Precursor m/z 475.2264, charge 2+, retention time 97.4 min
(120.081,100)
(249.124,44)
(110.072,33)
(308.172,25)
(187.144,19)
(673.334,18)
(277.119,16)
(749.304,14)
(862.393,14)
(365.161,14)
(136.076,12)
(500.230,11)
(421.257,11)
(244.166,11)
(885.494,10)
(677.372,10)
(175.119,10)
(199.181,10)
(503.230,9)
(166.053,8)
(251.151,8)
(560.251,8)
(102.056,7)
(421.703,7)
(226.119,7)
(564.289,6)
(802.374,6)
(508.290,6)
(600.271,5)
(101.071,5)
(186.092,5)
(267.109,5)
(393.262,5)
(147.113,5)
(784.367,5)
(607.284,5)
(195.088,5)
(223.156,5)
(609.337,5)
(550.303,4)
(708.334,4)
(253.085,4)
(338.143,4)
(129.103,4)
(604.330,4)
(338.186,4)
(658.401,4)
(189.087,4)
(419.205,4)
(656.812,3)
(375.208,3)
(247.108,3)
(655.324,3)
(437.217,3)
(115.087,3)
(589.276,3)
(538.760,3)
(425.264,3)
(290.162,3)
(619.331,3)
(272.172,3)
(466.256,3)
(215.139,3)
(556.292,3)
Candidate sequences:
* FELGHLSM[+15.9949] (almost certain)
Theoretical neutral mass: 948.4375 Da
Mass error: +0.8 ppm
Share of listed intensity explained: 55%
Cleavages seen: 6 of 7
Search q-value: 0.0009
Source protein: WD repeat domain 4 (WDR4, A0A8V0Y3X8)
Organism: Gallus gallus
Measured neutral mass: 948.438 Da
Residues the ladder does not order: H5-L6
Peak identities:
Imm-E	102.056
Imm-H	110.072
Imm-F	120.081
y1	166.053
y2-CH4SO	189.087
int(GH)	195.088
int(HL-CO)	223.156
a2	249.124
int(HL)	251.151
y2	253.085
b2	277.119
int(LGH)	308.172
int(LGHL)	421.257
int(ELGH)	437.217
y4	503.230
y5	560.251
y6-CH4SO	609.337
y6-H2O	655.324
y6	673.334
y7-H2O	784.367
y7	802.374

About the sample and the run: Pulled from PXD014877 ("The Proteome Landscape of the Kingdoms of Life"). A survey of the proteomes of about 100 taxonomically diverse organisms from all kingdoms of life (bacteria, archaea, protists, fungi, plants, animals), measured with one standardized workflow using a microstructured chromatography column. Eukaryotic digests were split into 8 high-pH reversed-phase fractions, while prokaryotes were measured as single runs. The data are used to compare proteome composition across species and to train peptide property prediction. Sample details: organism: Gallus gallus; fraction: high-pH fraction 7. The peptides result from digestion with trypsin. The fragmentation method was HCD, and the measurements were made on Q Exactive.